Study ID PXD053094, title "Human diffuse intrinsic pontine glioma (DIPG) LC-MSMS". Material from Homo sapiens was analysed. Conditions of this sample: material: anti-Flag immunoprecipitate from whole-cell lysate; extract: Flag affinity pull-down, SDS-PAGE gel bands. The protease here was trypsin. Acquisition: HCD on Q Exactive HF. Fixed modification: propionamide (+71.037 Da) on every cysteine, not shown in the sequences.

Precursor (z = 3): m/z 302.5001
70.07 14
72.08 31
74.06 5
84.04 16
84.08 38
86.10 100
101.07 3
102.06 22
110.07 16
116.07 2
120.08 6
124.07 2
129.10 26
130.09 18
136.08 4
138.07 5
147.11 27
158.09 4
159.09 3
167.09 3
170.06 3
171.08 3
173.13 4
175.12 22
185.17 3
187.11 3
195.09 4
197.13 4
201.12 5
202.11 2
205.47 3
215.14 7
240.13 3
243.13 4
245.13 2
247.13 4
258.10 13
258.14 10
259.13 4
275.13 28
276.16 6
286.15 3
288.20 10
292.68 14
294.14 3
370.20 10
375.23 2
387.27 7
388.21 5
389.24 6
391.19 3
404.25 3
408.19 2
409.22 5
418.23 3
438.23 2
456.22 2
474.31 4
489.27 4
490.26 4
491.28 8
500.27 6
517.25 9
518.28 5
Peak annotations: 147.11 is y1 | 74.06 is y1++ | 276.16 is y2 | 389.24 is y3 | 518.28 is y4 | 275.13 is b2 | 138.07 is b2++ | 388.21 is b3 | 517.25 is b4 | 259.13 is b4++ | 129.10 is y1-H2O | 130.09 is y1-NH3 | 258.14 is y2-H2O | 500.27 is y4-H2O | 370.20 is b3-H2O | 247.13 is a2 | 215.14 is internal LE-CO | 243.13 is internal LE | 84.04 is imm(E-H2O) | 84.08 is imm(K-NH3) | 86.10 is imm(L/I) | 102.06 is imm(E) | 110.07 is imm(H)
Proposed peptide: HHLELEK (0.99)
Modifications: none
Elemental formula: C40H64N12O12
Monoisotopic mass: 904.4767 Da
Precursor mass error: +2.0 ppm
Share of listed intensity explained: 63%
Residues whose order the peaks leave open: none